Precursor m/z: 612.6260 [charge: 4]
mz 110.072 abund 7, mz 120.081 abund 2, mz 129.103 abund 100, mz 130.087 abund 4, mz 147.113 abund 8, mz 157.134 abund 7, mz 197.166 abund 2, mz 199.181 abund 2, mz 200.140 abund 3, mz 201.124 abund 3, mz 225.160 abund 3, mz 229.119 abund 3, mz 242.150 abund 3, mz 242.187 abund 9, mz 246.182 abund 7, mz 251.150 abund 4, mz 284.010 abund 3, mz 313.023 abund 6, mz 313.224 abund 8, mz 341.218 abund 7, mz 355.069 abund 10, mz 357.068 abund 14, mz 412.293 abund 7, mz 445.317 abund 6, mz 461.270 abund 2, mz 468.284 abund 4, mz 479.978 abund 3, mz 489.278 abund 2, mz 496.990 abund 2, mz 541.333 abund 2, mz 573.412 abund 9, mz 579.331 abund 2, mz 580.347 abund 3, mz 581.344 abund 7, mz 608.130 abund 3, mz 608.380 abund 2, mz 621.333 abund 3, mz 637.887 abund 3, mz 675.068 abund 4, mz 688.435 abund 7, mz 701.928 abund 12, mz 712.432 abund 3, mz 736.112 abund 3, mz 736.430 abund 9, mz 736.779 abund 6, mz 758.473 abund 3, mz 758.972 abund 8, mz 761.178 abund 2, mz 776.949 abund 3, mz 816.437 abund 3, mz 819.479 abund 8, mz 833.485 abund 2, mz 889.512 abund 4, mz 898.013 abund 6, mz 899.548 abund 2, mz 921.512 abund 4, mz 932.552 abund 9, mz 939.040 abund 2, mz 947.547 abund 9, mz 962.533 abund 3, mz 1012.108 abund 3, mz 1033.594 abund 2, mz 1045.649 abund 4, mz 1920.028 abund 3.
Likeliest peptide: LKALKVEIEHLQLLMDKAKVK
Certainty: 99%
Mods: none
Molecular formula: C112H199N29O29S
Calculated mass: 2446.4709 Da
Error: +1.6 ppm
Share of listed intensity explained: 66%
Cleavages seen: 17 of 20
Protein's organism: Homo sapiens
Observed mass: 2446.475 Da
Fragment ions: y1 (147.113), y2 (246.182), y4 (445.317), y5 (573.412), y6 (688.435), y7 (819.479), y8 (932.552), y9 (1045.649), y12^2 (712.432), y13^2 (776.949), y14^2 (833.485), y15^2 (898.013), y16^2 (947.547), y19^3 (736.112), b2 (242.187), b3 (313.224), b10^2 (581.344), b11^2 (637.887), b12^2 (701.928), b12^3 (468.284), b13^2 (758.473), y1-H2O (129.103), y1-NH3 (130.087), y15-NH3^2 (889.512), y16-NH3^2 (939.040), b2-NH3 (225.160), parent-H2O^4 (608.130), parent-NH3^4 (608.380), int ALKV (412.293), imm H (110.072)

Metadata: The sample comes from Homo sapiens. Proteins were digested with trypsin. MS/MS fragmentation: HCD.